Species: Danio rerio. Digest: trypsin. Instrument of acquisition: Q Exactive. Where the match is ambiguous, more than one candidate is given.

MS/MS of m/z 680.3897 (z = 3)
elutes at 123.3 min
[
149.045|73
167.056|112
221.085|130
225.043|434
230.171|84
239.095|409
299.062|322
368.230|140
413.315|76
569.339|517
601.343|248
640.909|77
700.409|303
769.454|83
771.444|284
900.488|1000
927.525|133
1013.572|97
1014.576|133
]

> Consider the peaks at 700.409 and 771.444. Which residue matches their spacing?
They sit 71.035 apart, and that matches alanine (A) (residue mass 71.037).

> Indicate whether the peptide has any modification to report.
Yes, it bears a TMT 6/10/11-plex tag on the N-terminus.

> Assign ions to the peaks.
y5 = 569.339, y7 +SL = 769.454, y9 +AS = 927.525, b3 +[+229.1629]-LEE = 601.343, b4 +V = 700.409, b5 +A = 771.444, b6 +E = 900.488, b7 +L = 1013.572, y3-NH3 = 368.230, tag ion = 230.171

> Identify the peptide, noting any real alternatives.
[+229.1629]-LEEVAELVASSLPSPLR
ID confidence: 0.99

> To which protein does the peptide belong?
Serine/threonine-protein phosphatase 4 regulatory subunit 3 (smek1, Q5SP90), residues 140 to 156.